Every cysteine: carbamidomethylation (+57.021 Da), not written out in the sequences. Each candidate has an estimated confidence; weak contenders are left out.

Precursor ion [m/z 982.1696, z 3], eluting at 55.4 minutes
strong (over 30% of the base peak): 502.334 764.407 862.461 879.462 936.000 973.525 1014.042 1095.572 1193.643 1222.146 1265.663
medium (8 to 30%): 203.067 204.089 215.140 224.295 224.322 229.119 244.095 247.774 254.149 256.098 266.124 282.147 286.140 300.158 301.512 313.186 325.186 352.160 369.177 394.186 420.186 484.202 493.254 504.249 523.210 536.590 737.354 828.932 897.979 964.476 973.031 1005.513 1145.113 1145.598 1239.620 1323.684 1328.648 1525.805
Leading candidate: EGLDSGPVYGVITEPVRPTDTSGDLLTR, 90%
Precursor mass error: +1.5 ppm; Matched intensity: 67%; From protein: Methionyl-tRNA formyltransferase (fmt, A0ABY6I254); Location: 141-168; Species: Streptomyces peucetius; Termini: one end was not made by the enzyme
Interpreted peaks:
- DS internal, 203.067
- IT internal, 215.140
- LD internal, 229.119
- GPV internal, 254.149
- b(3)-H2O, 282.147
- GLD internal, 286.140
- b(3), 300.158
- b(5)-H2O, 484.202
- y(4), 502.334
- b(8)-H2O, 737.354
- y(14)++, 764.407
- y(15)++, 828.932
- y(8), 862.461
- y(16)++, 879.462
- y(17)++, 936.000
- y(19)-NH3++, 1005.513
- y(19)++, 1014.042
- y(20)++, 1095.572
- y(21)++, 1145.113
- y(22)++, 1193.643
- y(23)++, 1222.146
- y(24)++, 1265.663

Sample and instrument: Species: Streptomyces peucetius subsp. caesius. Cleaved with trypsin. Instrument used: Q Exactive HF. Fragmentation used: HCD.